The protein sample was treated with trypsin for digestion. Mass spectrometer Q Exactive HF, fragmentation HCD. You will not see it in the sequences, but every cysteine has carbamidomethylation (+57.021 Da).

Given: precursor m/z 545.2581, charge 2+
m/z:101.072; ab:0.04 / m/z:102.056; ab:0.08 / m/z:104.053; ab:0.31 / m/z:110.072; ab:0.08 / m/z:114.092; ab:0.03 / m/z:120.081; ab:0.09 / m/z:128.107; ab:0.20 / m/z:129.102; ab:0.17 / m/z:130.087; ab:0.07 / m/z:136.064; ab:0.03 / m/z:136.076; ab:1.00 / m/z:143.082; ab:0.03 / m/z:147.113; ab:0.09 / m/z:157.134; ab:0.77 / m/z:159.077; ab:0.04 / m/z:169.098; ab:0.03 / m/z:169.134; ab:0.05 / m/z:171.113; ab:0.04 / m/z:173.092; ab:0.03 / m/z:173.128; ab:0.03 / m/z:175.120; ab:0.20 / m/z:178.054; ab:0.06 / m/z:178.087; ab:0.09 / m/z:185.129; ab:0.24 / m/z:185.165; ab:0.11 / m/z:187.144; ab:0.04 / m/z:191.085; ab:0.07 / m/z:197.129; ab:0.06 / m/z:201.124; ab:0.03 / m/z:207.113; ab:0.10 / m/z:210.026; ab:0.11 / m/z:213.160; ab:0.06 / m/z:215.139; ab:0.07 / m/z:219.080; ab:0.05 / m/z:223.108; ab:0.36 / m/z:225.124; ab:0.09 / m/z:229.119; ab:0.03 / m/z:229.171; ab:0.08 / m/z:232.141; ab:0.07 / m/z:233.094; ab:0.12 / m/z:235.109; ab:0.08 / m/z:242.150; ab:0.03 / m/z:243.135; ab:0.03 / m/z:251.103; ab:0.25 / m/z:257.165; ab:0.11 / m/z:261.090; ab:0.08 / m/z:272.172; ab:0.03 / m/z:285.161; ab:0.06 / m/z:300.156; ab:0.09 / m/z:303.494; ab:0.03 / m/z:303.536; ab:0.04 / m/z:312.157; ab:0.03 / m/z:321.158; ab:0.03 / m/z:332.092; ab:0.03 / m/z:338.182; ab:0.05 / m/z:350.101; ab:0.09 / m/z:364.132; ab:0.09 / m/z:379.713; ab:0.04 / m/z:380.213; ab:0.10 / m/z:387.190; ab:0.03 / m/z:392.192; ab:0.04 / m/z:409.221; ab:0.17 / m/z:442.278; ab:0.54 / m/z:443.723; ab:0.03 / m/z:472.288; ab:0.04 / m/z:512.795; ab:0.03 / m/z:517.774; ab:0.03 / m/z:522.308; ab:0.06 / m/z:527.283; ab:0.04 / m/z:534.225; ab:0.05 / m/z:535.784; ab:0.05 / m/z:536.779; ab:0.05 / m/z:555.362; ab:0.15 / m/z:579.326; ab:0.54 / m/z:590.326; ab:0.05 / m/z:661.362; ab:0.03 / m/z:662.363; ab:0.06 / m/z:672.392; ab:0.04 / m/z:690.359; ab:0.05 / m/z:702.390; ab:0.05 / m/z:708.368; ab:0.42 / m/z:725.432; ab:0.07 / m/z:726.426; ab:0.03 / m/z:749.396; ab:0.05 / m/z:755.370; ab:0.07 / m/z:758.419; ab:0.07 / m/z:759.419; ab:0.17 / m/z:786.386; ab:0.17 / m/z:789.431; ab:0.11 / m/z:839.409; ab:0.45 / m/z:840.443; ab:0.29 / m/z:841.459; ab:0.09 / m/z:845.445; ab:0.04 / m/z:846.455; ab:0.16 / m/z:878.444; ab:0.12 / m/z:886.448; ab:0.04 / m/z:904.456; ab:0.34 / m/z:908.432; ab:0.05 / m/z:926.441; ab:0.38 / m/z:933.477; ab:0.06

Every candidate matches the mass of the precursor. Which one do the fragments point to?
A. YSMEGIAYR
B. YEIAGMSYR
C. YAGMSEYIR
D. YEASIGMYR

Option A: YSMEGIAYR. Compare the matched b and y ions: 9 for A, 3 for B, 3 for C and 3 for D.

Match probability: 99%
Peak labels: immonium E (102.06), immonium M (104.05), immonium Y (136.08), y1 (175.12), a2 (223.11), b2-H2O (233.09), GIA internal (242.15), b2 (251.10), EGI internal (300.16), y2-NH3 (321.16), y2 (338.18), b3-H2O (364.13), y3-NH3 (392.19), y3 (409.22), y4 (522.31), y5 (579.33), y6-H2O (690.36), y6 (708.37), y7 (839.41), y8-H2O (908.43), y8 (926.44)